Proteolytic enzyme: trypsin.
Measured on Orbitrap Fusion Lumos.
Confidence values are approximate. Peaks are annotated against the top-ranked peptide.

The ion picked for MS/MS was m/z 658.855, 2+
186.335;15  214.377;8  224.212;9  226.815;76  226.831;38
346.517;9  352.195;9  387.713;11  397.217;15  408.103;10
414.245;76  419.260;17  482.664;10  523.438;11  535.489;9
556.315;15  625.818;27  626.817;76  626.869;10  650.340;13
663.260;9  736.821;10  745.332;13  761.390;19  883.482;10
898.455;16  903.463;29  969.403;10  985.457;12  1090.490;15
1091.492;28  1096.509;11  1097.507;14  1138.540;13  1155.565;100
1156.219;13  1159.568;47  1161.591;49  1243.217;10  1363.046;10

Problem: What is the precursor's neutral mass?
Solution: 1315.695 Da. Working: subtract the proton mass 1.00728 from the m/z, then multiply by 2.

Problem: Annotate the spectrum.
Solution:
b4^2	387.713
y4-NH3	397.217
y4	414.245
b1	419.260
b2	556.315
precursor-NH3^2	650.340
y7	761.390
y8	898.455
b5	903.463

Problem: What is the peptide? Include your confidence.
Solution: (+304.21)-NHFAEPAAR - fairly confident